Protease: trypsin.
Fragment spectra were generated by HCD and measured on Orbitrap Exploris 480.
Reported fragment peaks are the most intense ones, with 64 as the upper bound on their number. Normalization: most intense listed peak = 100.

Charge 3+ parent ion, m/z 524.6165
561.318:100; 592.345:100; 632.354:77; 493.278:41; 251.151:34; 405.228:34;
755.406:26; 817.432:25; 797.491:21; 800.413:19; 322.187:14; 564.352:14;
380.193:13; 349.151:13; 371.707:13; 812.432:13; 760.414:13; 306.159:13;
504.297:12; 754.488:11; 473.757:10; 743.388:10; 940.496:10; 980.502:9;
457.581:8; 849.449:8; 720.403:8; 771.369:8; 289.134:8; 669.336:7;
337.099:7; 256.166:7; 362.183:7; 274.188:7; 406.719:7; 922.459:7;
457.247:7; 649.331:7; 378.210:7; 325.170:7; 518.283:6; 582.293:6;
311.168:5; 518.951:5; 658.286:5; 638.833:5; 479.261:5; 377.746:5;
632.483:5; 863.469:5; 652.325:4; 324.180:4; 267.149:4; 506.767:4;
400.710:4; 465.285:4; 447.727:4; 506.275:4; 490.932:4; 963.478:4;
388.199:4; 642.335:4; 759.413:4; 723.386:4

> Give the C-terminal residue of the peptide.
Arginine (R)

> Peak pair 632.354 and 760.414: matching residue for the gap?
The difference is 128.060, which corresponds to glutamine (Q), residue mass 128.059.

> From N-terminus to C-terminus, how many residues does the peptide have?
14 amino acid residues.

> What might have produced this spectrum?
HLELVYGQAGVVMR
Chance of being right: 0.99
Alternative assignments: none close

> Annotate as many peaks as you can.
b2 (251.151), int GVV (256.166), y2-NH3 (289.134), y2 (306.159), int YGQ (349.151), b3-H2O (362.183), b6(2+) (378.210), b3 (380.193), y3-NH3 (388.199), y8-NH3(2+) (400.710), y3 (405.228), b7(2+) (406.719), a4 (465.285), b4 (493.278), y4 (504.297), y5 (561.318), a5 (564.352), b5 (592.345), y6 (632.354), y7-NH3 (743.388), b6 (755.406), y7 (760.414), y8-NH3 (800.413), b7 (812.432), y8 (817.432), b8 (940.496), y9-NH3 (963.478), y9 (980.502)

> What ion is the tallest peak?
Peak m/z 561.318 -> y5: the last 5 residues (GVVMR), charge 1+.

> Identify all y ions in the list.
y2, y3, y4, y5, y6, y7, y8 and y9.

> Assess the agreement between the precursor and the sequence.
m/z (calc) = 524.6169; error = -0.8 ppm.